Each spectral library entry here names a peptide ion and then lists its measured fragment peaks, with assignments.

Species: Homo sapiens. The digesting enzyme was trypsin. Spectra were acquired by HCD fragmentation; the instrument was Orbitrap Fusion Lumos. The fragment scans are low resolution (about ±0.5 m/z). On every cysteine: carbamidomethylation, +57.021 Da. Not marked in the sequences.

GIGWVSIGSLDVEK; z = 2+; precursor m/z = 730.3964
- 130.1 [3] = y1-NH3
- 143.2 [20] = a2
- 147.2 [3] = y1
- 159.1 [30] = W immonium
- 171.1 [9] = b2
- 187.1 [4]
- 216.2 [22]
- 228.2 [8] = b3
- 244.1 [29]
- 245.1 [3]
- 258.2 [12] = y2-H2O
- 276.1 [7] = y2
- 282.2 [3]
- 284.1 [4]
- 286.2 [3]
- 298.2 [4]
- 312.2 [8]
- 327.2 [3]
- 343.2 [8]
- 357.2 [3] = y3-H2O
- 368.2 [6]
- 369.2 [4]
- 373.2 [6]
- 375.2 [8] = y3
- 385.6 [3]
- 386.3 [29] = a4
- 387.2 [4]
- 396.2 [3] = b4-H2O
- 400.2 [11]
- 410.3 [3]
- 411.3 [6]
- 412.2 [6]
- 414.2 [14] = b4
- 440.2 [4]
- 468.2 [5]
- 472.3 [4] = y4-H2O
- 485.3 [12] = a5
- 486.2 [5]
- 490.3 [11] = y4
- 513.3 [8] = b5
- 555.3 [4]
- 573.3 [5]
- 600.3 [3] = b6
- 601.3 [3]
- 603.4 [6] = y5
- 654.3 [4]
- 672.3 [5] = y6-H2O
- 690.3 [8] = y6
- 691.4 [3] = y6 isotope
- 695.4 [3] = b7-H2O
- 721.6 [8]
- 747.4 [53] = y7
- 748.4 [14] = y7 isotope
- 860.5 [20] = y8
- 861.4 [7] = y8 isotope
- 929.5 [4] = y9-H2O
- 947.4 [100] = y9
- 948.4 [37] = y9 isotope
- 1028.5 [3] = y10-H2O
- 1046.5 [70] = y10
- 1047.5 [30] = y10 isotope
- 1232.6 [3] = y11
- 1289.7 [15] = y12
- 1290.6 [10] = y12 isotope
Certainty: 0.99